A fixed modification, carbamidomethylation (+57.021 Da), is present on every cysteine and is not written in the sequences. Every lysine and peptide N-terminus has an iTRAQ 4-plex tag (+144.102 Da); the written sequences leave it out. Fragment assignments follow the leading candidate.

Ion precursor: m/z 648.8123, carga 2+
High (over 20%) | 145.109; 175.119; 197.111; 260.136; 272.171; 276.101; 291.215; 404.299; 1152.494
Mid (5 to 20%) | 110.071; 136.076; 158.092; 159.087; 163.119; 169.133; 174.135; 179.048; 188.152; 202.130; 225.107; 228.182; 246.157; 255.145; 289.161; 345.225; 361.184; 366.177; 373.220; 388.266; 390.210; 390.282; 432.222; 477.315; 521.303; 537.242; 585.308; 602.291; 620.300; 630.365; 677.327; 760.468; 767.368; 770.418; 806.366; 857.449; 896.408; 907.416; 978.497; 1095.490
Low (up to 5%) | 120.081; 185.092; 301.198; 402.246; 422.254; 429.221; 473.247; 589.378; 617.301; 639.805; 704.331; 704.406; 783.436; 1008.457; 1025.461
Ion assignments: immonium F 120.081; tag ion 145.109; y1-NH3 158.092; a1 174.135; y1 175.119; b1 202.130; y2-NH3 255.145; y2 272.171; b2 289.161; b3 390.210; b4-H2O 473.247; b5-H2O 602.291; b5 620.300; precursor-H2O 2+ 639.805; y5 677.327; b6 767.368; y6 806.366; b7 896.408; y7 907.416; y8 1008.457; b8 1025.461; y9 1095.490
Shortlist:
- GSTTEFEEPR, probability 99%
Molecular formula: C52[13C]3H85N14[15N]O21
Mass error: -1.2 ppm
Backbone bonds with an ion: 9 of 9
Taxon: Mus musculus

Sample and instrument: Organism: Mus musculus. Conditions of this sample: material: sperm; itraq mix: Cmtm4 knockout and wild type. Cleavage enzyme: trypsin. Analysis was carried out on Q Exactive.